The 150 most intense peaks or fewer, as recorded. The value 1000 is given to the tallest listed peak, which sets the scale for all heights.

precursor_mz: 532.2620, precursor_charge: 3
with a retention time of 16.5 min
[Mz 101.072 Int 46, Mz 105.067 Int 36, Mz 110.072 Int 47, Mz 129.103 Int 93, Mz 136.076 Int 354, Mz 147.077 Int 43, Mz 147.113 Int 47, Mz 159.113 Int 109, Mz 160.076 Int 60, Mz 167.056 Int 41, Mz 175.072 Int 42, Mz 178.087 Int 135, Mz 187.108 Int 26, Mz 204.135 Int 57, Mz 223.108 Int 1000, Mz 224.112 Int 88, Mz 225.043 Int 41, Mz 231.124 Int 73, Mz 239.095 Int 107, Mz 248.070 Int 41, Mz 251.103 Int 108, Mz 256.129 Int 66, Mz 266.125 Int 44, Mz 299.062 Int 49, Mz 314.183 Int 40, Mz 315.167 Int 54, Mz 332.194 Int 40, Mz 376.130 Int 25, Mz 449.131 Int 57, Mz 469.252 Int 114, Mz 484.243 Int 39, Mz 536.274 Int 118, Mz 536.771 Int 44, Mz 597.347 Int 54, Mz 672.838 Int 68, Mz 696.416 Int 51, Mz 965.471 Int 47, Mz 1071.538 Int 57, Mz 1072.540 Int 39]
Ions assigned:
ion	m/z
y1 +K	147.113
y2 +G	204.135
y3 +Q	332.194
y4 +H	469.252
y5 +K	597.347
y6 +V	696.416
y9 +SC(+57.02)Q	1071.538
y9++	536.274
y12++ +SSV	672.838
b2 +SY	251.103
y1-H2O	129.103
y2-NH3	187.108
y3-H2O	314.183
y3-NH3	315.167
y8-NH3++	484.243
a2	223.108
internal SS-CO	147.077
internal SS	175.072
internal SC(+57.02)	248.070
internal HQ	266.125
internal SC(+57.02)Q	376.130
Q immonium	101.072
H immonium	110.072
Y immonium	136.076
a2 isotope	224.112
y9++ isotope	536.771
y9 isotope	1072.540
Proposed peptides: {"SYSSVSC(+57.02)QVKHQGK": 0.99}
Formula: C66H107N21O23S
Monoisotopic mass: 1593.7569 Da
Precursor mass error: +4.5 ppm
Explained intensity: 77%
Backbone bonds with an ion: 8 of 13
Precursor neutral mass: 1593.764 Da
Residues whose order the peaks leave open: S1-Y2, S3-V5, S6-Q8

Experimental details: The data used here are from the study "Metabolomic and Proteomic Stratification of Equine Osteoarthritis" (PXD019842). Sample from Equus caballus. The sample: material: synovial fluid; extract: native (no depletion). Digest: trypsin. The instrument in this experiment was Q Exactive.